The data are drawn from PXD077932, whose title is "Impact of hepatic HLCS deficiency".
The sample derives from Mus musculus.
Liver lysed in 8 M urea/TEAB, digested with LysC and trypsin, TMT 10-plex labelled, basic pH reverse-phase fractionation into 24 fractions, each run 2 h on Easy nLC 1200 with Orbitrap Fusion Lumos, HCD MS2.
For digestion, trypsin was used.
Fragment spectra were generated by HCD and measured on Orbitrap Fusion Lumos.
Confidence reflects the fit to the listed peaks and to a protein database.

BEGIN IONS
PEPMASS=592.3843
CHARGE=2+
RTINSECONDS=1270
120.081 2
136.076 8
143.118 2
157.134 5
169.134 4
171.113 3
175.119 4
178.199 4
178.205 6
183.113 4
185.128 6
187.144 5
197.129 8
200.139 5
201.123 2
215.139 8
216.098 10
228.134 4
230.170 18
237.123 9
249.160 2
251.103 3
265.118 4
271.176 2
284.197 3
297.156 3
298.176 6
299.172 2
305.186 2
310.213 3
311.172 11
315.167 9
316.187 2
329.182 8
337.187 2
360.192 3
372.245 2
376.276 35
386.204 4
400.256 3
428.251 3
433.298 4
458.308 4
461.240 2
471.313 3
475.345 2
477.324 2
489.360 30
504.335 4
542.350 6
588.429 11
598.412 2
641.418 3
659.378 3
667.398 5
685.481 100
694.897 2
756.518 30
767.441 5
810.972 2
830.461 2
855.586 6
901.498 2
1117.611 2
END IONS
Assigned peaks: {"int(VA-CO)": 143.118, "int(PV-CO)": 169.134, "int(VA)": 171.113, "b(2)-H2O": 183.113, "int(PV)": 197.129, "int(QV-CO)": 200.139, "b(2)": 201.123, "int(SQ)": 216.098, "int(QV)": 228.134, "cleaved tag": 230.170, "int(SQV-H2O)": 297.156, "int(QVA)": 299.172, "int(PVL)": 310.213, "b(3)-H2O": 311.172, "int(SQV)": 315.167, "b(3)": 329.182, "y(1)": 376.276, "int(SQVA)": 386.204, "a(4)": 400.256, "b(4)": 428.251, "y(2)": 489.360, "y(3)": 588.429, "y(4)": 685.481, "y(5)": 756.518, "y(6)": 855.586}
Ranked matches: {"LSQVAPVLK[+229.1629]": 0.99}
Molecular formula: C52[13C]4H99N12[15N]O14; Monoisotopic mass: 1182.7539 Da; Intensity explained: 69%; Cleavages seen: 7 of 8; Protein match: Cysteine sulfinic acid decarboxylase (Csad, Q9DBE0); Taxon: Mus musculus